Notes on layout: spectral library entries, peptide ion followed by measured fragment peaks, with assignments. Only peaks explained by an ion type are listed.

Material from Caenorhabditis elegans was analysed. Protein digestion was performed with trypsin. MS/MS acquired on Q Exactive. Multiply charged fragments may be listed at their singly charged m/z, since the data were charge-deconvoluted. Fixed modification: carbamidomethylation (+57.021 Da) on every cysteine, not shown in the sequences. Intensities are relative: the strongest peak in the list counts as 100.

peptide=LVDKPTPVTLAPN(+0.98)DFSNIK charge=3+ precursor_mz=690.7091
    147.113[2] [y1]
    185.164[7] [a2]
    187.144[2] [int. TL-CO]
    201.122[1] [int. VT]
    213.159[8] [b2]
    215.139[3] [int. TL]
    244.129[2] [int. DK]
    280.166[1] [int. TPV-H2O]
    298.176[1] [int. TPV]
    328.114[1] [int. PN(+0.98)D]
    328.187[1] [b3]
    425.758[2] [b8^2]
    461.272[2] [y4]
    476.278[3] [b9^2]
    608.340[6] [y5]
    654.381[1] [b6]
    723.365[8] [y6]
    838.393[12] [y7]
    917.441[2] [y8-H2O]
    933.542[30] [b9-H2O]
    935.444[100] [y8]
    951.554[16] [b9]
    1006.480[3] [y9]
    1135.670[1] [b11]
Est. probability: 0.99